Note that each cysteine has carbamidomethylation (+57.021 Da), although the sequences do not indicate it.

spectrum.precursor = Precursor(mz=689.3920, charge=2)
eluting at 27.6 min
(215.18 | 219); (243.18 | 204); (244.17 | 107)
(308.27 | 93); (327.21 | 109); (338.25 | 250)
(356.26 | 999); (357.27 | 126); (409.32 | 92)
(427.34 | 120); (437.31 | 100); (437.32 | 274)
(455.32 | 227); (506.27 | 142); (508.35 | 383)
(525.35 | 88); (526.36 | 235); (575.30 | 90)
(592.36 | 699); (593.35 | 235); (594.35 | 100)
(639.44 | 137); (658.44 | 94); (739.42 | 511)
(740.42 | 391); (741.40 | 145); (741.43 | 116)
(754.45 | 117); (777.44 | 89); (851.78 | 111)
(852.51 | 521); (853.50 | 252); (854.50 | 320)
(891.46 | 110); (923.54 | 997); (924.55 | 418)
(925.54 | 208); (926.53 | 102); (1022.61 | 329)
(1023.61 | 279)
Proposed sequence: ELIVAIFQMVSK
Confidence: near certain
Modified residues: none; Chemical formula: C64H108N14O17S; Calculated monoisotopic mass: 1376.7738 Da; Mass error: -3.1 ppm; Matched intensity: 71%; Protein's organism: Saccharomyces cerevisiae; Measured neutral mass: 1376.769 Da; Order not shown by the fragments: E1-L2, Q8-K12
Marked peaks:
b3	356.26
y8	923.54
y5	592.36
y7	852.51
y6	739.42
y8 isotope	924.55
b5-H2O	508.35
y9	1022.61
b4-H2O	437.32
y7 isotope	853.50
b3-H2O	338.25
y5 isotope	593.35
b5	526.36
b4	455.32
a2	215.18
b2	243.18
b6	639.44
b3 isotope	357.27
a4	427.34
y5-NH3	575.30

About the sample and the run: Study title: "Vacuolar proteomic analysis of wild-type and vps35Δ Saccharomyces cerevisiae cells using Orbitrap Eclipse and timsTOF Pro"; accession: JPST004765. Sample source (organism): Saccharomyces cerevisiae. Sample conditions: strain: BY4741; material: isolated vacuoles; genotype: vps35 deletion; time: stationary phase. Enzyme used for proteolysis: trypsin. Low-resolution MS/MS; allow 0.5 m/z on fragment masses.